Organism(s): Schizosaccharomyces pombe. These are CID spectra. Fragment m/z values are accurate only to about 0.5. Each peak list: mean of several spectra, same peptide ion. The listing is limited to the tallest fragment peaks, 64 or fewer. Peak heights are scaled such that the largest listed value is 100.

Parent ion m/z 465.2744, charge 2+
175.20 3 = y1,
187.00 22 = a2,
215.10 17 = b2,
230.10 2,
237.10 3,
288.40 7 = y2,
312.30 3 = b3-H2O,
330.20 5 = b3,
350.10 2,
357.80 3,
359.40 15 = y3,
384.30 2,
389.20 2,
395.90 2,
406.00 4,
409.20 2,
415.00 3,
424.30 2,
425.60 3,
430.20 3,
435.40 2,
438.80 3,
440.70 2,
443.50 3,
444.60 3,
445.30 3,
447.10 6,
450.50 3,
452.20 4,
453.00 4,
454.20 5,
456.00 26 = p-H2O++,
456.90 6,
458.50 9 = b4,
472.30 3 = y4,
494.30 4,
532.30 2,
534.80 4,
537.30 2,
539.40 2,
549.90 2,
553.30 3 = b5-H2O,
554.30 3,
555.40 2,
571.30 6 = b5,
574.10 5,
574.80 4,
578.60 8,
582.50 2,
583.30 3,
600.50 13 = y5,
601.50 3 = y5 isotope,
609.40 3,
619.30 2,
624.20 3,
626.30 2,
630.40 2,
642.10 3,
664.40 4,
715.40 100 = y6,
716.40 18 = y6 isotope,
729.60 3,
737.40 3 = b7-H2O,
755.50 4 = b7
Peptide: TLDQLALR (99%)
PTMs: none; Theoretical neutral mass: 928.5342 Da; Backbone bonds with an ion: 6 of 7; Residues whose order the peaks leave open: T1-L2